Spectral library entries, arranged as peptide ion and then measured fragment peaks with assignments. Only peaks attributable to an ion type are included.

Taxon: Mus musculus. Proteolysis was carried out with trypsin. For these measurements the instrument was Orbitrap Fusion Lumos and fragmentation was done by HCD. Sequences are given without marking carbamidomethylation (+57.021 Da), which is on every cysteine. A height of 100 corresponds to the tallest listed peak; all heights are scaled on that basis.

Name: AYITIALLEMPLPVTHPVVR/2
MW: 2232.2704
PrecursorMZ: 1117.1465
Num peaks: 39
175.119 2 y1
207.112 2 a2
235.108 4 b2
286.178 2 int. TIA
348.192 4 b3
399.260 2 int. ITIA
431.230 11 b4-H2O
449.240 8 b4
470.309 13 y4
534.333 2 a5
544.316 10 b5-H2O
562.328 5 b5
605.369 1 a6
607.364 4 y5
615.354 13 b6-H2O
633.363 14 b6
708.412 4 y6
718.454 2 a7
728.437 14 b7-H2O
746.447 15 b7
800.969 2 y14 2+
836.481 2 y15 2+
841.522 7 b8-H2O
859.531 9 b8
904.539 17 y8
943.554 3 y17 2+
970.560 8 b9-H2O
988.569 14 b9
1017.629 3 y9
1108.642 2 p-NH3 2+
1114.677 100 y10
1119.613 3 b10
1245.719 32 y11
1356.757 2 y12-H2O
1374.762 37 y12
1487.847 25 y13
1600.930 11 y14
1671.965 11 y15
1763.985 2 b16
How sure: very strong

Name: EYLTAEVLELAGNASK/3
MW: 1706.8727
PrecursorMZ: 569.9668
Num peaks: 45
136.075 4 immonium Y
147.112 5 y1
173.092 5 int. TA
197.128 4 int. LT-H2O
201.087 4 int. AE
213.159 4 int. VL
215.140 12 int. LT
234.146 12 y2
243.108 5 int. AGN
243.134 16 int. LE
265.119 15 a2
274.145 5 y6 2+
275.102 4 b2-H2O
293.114 9 b2
300.155 5 int. AEV
302.135 12 int. TAE
305.183 8 y3
330.687 7 y7 2+
388.188 8 b3-H2O
401.210 6 y4-H2O
406.194 4 b3
415.220 5 int. LTAE
419.224 6 y4
451.752 4 y9 2+
459.223 5 y5-NH3
476.248 80 y5
489.236 14 b4-H2O
530.255 4 y6-NH3
547.286 100 y6
560.270 11 b5-H2O
578.284 7 b5
660.370 75 y7
689.316 23 b6-H2O
707.325 23 b6
771.400 17 y8-H2O
778.397 5 a7
788.384 24 b7-H2O
789.410 76 y8
806.395 31 b7
901.469 7 b8-H2O
902.496 32 y9
919.482 10 b8
1001.567 6 y10
1030.516 6 b9-H2O
1048.527 13 b9
How sure: very strong